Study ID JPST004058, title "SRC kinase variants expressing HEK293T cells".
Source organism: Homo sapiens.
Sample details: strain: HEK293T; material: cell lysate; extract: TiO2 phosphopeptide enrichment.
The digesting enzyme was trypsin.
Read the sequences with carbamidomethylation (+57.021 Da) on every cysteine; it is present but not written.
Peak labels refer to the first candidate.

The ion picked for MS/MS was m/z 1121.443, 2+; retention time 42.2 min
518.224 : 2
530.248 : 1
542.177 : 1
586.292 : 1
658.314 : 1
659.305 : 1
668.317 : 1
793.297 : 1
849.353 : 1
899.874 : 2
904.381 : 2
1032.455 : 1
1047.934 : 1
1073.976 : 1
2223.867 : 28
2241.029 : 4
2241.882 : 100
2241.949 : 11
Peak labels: y_11²⁺ at 793.297; y_16-H2O²⁺ at 1047.934; precursor at 2241.882
Call: EGEELVMDEEAY(+79.97)VLY(+79.97)HR
Certainty: low, 60%
Other possibilities: something unlisted (low, 40%)
Observed mass: 2240.871 Da